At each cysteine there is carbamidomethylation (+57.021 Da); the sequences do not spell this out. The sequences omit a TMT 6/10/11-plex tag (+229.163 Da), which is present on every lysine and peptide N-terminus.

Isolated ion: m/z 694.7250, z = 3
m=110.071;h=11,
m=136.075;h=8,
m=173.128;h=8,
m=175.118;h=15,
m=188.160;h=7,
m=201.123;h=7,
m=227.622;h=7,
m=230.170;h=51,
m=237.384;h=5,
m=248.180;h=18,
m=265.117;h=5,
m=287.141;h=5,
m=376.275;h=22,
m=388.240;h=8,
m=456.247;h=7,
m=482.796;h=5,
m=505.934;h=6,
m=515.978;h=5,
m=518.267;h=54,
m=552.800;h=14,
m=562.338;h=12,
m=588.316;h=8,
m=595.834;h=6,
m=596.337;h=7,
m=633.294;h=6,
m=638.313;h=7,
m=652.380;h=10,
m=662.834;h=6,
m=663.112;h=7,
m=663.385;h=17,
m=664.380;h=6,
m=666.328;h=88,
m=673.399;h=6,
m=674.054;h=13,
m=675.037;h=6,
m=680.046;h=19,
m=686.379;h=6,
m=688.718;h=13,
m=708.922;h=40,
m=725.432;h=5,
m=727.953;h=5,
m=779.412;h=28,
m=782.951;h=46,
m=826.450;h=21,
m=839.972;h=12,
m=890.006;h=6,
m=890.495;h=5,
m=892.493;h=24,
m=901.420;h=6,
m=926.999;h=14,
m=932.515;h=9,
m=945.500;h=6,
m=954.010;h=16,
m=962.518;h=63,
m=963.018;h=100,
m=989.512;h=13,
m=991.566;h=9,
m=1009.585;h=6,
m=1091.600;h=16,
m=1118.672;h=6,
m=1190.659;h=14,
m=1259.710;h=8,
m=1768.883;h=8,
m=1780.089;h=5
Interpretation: GTYDILVTKDNQTR
Assignment confidence: very high
Modifications: only the fixed ones; Chemical formula: C85[13C]8H154N22[15N]2O29; Error: +0.4 ppm; Intensity explained: 48%; Bonds covered: 9 of 13; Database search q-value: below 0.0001; From protein: cAMP-dependent protein kinase type II-alpha regulatory subunit (PRKAR2A, A0ABI8AAM4); Species: Felis catus; Observed mass: 2081.153 Da
Ion assignments:
mz,ion
136.08,imm. Y
173.13,int. VT-CO
175.12,y1
201.12,int. VT
230.17,cleaved tag
265.12,int. TY
388.24,b2
518.27,y4
595.83,y8++
596.34,y8++ 13C
633.29,y5
652.38,y9++
666.33,b4
688.72,precursor-H2O+++
708.92,y10++
725.43,b9++
779.41,b5
782.95,b10++
839.97,b11++
892.49,b6
991.57,b7
1091.60,y7
1190.66,y8

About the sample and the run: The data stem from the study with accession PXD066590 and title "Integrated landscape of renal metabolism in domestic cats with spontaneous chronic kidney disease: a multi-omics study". This sample is of Felis catus origin. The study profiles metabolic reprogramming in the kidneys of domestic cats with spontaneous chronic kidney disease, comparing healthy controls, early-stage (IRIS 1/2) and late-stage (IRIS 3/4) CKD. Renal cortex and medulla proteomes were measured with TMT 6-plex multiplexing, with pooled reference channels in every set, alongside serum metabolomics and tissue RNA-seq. Conditions of this sample: material: kidney medulla. The enzyme used for digestion was trypsin. The spectra were recorded on Orbitrap Fusion Lumos.